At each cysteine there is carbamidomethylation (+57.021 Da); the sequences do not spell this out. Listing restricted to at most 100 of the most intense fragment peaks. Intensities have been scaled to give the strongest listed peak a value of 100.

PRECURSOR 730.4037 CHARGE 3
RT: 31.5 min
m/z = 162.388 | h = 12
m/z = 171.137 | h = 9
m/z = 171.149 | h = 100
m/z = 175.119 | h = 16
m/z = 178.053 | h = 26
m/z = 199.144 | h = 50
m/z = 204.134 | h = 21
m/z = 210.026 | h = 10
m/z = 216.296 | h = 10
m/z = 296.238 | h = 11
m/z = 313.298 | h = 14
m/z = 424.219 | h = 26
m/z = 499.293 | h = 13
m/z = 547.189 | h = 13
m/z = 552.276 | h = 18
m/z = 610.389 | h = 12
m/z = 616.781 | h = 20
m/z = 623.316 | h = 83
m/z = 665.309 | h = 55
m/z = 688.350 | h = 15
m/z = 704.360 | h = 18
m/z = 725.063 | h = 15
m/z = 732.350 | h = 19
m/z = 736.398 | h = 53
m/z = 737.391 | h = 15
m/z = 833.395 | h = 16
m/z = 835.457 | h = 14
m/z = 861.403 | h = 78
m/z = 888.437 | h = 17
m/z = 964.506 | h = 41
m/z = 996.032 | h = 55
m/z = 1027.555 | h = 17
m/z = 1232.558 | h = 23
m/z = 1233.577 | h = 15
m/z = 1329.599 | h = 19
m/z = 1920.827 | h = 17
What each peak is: 204.134 (y2+), 424.219 (y4+), 552.276 (y5+), 623.316 (y6+), 736.398 (y7+), 964.506 (y9+), 996.032 (y18++), 199.144 (b2+), 499.293 (b9++), 737.391 (y14-H2O++), 171.149 (a2+)
Plausible peptides:
1. VVTELRGKNVEEVIAQGYGK, fairly high
Formula: C96H161N27O31
Precursor mass error: +1.9 ppm
Intensity explained: 49%
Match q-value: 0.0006
Protein match: Large ribosomal subunit protein P2 (RLA2, B5DGW8)
Residues: 42-61
Protein's organism: Salmo salar
Order taken from the database: T3-N9, V10-E11, E12-V13, G17-Y18, G19-K20

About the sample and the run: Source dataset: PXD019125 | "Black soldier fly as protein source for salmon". Organism of origin: Salmo salar. Sample conditions: material: skin mucus; time: 7 weeks of feeding. Cleaved with trypsin. Run on Q Exactive, fragmented with HCD.